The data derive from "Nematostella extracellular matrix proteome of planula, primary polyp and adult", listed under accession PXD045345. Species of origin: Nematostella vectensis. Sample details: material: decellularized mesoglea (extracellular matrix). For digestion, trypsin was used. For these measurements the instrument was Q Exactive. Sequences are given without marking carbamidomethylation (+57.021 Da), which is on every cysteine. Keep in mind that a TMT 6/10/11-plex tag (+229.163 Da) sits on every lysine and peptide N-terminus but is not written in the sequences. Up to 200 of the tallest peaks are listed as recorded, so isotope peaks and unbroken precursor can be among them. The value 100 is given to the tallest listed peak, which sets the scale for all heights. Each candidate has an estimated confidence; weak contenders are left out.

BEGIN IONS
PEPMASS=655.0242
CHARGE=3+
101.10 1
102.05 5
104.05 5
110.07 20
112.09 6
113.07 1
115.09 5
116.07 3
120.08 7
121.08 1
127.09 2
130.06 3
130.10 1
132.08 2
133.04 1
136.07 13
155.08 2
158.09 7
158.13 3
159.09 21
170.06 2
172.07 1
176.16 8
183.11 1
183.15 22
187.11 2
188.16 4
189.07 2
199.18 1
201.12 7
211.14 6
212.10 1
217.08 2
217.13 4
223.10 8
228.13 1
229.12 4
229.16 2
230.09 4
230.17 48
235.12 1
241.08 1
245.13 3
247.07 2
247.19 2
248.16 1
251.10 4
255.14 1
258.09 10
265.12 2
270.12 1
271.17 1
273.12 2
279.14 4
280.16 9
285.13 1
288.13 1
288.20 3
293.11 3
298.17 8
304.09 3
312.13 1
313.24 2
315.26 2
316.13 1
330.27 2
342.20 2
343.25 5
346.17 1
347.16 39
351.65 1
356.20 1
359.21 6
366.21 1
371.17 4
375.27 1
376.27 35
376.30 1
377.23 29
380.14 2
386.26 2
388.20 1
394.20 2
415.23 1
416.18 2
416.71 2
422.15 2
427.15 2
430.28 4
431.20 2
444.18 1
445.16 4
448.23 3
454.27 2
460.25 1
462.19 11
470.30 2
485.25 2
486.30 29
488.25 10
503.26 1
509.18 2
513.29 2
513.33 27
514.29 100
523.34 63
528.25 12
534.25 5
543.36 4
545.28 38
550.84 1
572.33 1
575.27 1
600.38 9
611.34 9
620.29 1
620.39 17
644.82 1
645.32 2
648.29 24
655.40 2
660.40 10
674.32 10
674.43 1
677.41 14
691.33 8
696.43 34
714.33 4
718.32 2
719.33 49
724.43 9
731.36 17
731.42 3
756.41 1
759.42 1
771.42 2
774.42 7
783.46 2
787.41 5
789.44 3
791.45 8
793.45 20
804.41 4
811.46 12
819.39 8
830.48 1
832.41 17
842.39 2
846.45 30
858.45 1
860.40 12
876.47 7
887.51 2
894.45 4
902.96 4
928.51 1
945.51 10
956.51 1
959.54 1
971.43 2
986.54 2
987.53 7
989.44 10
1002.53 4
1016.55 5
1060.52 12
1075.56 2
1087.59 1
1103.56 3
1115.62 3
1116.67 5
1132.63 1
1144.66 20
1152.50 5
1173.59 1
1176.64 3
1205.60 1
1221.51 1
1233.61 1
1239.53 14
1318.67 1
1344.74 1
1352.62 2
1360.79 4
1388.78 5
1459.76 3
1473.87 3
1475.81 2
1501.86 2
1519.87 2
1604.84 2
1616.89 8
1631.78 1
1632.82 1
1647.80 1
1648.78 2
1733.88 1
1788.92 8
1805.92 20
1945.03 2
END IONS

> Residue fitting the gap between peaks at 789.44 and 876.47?
A gap of 87.03 fits serine (S), residue mass 87.03.

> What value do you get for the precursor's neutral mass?
First m/z − 1.00728, then × 3: 1962.051 Da.

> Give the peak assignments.
y1 = 376.27; y2 = 513.33; y3 = 660.40; y4 = 789.44; y5 = 876.47; b1 = 343.25; b2 = 430.28; b3 = 543.36; b4 = 600.38; b5 = 731.42; b6 = 846.45; b7 = 945.51; b8 = 1016.55; b9 = 1087.59; y4-H2O = 771.42; y5-H2O = 858.45; a1 = 315.26; imm E = 102.05; imm M = 104.05; imm H = 110.07; imm F = 120.08; cleaved tag = 230.17; imm F isotope = 121.08

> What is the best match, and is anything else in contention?
- ISIGMDVAASEFHK - 99%